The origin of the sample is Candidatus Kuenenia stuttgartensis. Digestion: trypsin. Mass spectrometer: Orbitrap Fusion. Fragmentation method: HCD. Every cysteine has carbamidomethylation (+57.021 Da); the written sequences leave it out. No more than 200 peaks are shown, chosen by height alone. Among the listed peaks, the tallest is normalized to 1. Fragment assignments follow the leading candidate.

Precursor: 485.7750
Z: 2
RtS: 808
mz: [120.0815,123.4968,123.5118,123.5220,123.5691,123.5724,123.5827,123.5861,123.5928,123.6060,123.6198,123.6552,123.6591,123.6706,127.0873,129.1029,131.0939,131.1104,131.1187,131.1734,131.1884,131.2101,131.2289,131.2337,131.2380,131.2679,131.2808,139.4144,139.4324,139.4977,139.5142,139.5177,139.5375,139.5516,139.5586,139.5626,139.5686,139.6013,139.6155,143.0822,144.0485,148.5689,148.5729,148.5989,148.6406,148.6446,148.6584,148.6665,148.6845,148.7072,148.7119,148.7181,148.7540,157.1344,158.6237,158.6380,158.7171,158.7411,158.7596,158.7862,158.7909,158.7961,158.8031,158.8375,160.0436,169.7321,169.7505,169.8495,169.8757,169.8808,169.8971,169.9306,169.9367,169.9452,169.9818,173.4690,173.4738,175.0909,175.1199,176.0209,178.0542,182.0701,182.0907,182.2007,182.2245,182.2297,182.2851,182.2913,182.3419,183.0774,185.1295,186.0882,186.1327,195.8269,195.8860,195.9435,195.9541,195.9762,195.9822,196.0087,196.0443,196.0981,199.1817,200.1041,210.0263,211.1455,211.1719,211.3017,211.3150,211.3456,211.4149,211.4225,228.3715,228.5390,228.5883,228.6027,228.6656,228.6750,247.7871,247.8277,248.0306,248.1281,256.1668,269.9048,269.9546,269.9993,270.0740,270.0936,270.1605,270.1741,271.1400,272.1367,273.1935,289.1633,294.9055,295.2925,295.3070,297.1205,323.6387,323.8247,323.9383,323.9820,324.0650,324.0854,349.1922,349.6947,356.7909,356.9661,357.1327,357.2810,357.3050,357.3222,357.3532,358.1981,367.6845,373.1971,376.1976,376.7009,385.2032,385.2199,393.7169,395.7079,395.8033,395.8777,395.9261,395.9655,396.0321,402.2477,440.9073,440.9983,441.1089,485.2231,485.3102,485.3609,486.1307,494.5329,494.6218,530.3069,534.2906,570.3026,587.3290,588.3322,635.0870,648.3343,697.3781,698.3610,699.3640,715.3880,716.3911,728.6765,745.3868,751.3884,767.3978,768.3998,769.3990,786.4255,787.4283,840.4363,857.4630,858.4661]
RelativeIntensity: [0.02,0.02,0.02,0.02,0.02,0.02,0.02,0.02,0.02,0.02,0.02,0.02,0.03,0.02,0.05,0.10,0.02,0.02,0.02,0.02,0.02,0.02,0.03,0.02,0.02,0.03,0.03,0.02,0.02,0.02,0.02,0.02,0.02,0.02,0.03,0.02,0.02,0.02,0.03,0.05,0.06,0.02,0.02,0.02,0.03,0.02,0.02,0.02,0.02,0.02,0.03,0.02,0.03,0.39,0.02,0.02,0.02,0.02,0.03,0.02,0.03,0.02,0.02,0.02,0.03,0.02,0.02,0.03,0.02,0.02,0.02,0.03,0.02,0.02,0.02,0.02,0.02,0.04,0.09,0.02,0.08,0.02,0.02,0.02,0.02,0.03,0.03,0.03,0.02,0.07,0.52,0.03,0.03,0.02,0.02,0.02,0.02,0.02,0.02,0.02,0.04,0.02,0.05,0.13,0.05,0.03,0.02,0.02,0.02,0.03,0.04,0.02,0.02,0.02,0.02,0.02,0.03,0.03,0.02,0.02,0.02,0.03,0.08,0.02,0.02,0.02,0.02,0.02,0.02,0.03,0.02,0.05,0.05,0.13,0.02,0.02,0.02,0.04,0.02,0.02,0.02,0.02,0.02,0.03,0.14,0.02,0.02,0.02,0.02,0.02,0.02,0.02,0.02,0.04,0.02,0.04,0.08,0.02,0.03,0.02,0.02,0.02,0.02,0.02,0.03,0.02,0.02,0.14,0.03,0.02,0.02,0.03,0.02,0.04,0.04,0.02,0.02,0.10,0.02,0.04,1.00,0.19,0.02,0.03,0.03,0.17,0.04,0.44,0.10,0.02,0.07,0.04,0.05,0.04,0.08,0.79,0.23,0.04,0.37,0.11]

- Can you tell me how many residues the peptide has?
  Number of residues: 9.

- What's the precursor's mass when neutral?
  969.535 Da; that is (m/z − 1.00728) times 2.

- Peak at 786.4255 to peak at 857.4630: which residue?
  For a gap of 71.0375, the match is alanine (A), with residue mass 71.0371.

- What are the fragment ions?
    175.1199 y(1)+
  289.1633 y(2)+
  402.2477 y(3)+
  530.3069 y(4)+
  587.3290 y(5)+
  715.3880 y(6)+
  358.1981 y(6)++
  786.4255 y(7)+
  393.7169 y(7)++
  857.4630 y(8)+
  185.1295 b(2)+
  256.1668 b(3)+
  272.1367 y(2)-NH3+
  385.2199 y(3)-NH3+
  570.3026 y(5)-NH3+
  698.3610 y(6)-NH3+
  769.3990 y(7)-NH3+
  385.2032 y(7)-NH3++
  840.4363 y(8)-NH3+
  157.1344 a(2)+
  143.0822 AA internal
  186.0882 QG internal
  200.1041 AQ internal
  271.1400 AAQ internal
  186.1327 b(2)+ M+1
  588.3322 y(5)+ M+1
  699.3640 y(6)-NH3+ M+1
  716.3911 y(6)+ M+1
  787.4283 y(7)+ M+1
  858.4661 y(8)+ M+1

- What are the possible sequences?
  LAAQGQINR [99%]

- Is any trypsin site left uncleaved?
  No missed cleavages.

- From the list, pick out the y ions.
  y1, y2, y3, y4, y5, y6, y7 and y8.